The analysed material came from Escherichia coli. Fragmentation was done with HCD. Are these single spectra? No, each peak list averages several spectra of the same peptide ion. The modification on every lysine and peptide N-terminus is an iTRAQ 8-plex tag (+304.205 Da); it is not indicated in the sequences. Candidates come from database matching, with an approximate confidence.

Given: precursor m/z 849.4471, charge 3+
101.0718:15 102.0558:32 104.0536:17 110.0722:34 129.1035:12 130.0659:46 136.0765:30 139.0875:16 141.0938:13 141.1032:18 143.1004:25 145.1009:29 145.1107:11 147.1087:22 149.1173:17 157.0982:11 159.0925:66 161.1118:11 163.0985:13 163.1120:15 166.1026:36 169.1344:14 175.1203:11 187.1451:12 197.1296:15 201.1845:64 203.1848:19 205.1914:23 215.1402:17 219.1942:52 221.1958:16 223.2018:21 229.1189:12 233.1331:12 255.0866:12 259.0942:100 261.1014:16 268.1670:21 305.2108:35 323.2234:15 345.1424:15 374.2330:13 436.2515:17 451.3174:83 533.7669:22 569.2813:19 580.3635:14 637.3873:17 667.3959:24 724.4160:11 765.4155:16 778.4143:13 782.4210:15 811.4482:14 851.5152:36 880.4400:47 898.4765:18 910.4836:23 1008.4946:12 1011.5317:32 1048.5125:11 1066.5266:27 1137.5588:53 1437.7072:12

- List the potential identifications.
  MTLDDWALATITGADSEK
Estimated probability: 99%

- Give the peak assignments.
  y1 +K	451.3174
y2 +E	580.3635
y3 +S	667.3959
y4 +D	782.4210
y6 +GA	910.4836
y7 +T	1011.5317
b1 +M	436.2515
b4 +TLD	765.4155
b5 +D	880.4400
b6 +W	1066.5266
b7 +A	1137.5588
b6-18	1048.5125
int. TGAD	345.1424
imm. E	102.0558
imm. M	104.0536
imm. W	159.0925
intact tag	305.2108

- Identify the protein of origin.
  tRNA-modifying protein YgfZ (ygfZ, P0ADE8), residues 22 to 39.

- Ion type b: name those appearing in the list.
  b1, b4, b5, b6 and b7.

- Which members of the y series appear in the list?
  y1, y2, y3, y4, y6 and y7.